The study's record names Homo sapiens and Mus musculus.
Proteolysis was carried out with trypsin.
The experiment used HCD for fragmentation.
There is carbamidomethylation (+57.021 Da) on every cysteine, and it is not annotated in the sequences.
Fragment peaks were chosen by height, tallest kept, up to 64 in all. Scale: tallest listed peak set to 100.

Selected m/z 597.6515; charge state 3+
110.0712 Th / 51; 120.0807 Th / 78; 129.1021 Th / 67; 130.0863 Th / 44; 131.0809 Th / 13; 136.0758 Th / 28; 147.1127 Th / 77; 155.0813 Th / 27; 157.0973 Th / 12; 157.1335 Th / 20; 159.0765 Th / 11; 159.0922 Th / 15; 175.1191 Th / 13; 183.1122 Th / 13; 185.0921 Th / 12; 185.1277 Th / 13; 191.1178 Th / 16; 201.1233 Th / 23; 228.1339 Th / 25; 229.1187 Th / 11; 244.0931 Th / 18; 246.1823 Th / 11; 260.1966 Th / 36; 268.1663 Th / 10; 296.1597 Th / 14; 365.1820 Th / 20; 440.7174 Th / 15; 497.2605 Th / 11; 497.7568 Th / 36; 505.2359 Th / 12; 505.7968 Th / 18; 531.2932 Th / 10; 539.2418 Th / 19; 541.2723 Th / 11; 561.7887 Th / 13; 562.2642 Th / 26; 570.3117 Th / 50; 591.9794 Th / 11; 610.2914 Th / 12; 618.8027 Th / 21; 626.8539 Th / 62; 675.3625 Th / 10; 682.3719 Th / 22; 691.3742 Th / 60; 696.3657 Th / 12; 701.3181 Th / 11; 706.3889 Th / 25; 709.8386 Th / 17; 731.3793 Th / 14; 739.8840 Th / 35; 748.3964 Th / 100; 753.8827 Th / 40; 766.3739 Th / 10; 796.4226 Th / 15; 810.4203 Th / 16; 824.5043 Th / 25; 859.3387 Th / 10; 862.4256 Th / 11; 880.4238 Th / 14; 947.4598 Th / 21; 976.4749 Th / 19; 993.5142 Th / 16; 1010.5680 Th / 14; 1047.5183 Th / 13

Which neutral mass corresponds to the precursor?
1789.933 Da, obtained as 3 × (m/z − 1.00728).

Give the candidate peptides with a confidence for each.
[Gln->pyro-Glu]-QALNEIETRHNEIIK
Certainty: 0.99

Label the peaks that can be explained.
110.0712 imm H | 129.1021 y1-H2O | 130.0863 y1-NH3 | 147.1127 y1 | 155.0813 a2 | 157.1335 internal AL-CO | 185.1277 internal AL | 228.1339 internal LN | 244.0931 internal NE | 260.1966 y2 | 268.1663 a3 | 296.1597 b3 | 539.2418 b5 | 570.3117 y9++ | 591.9794 p-NH3+++ | 626.8539 y10++ | 682.3719 y11-H2O++ | 691.3742 y11++ | 701.3181 b12-NH3++ | 709.8386 b12++ | 739.8840 y12-NH3++ | 748.3964 y12++ | 766.3739 b13++ | 796.4226 y13-NH3++ | 1010.5680 y8

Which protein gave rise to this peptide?
Syntaxin-1B (STX1B, P61266, Homo sapiens), residues 189 to 203 (shared; other genes: 1).

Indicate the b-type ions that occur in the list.
b3, b5, b12 and b13.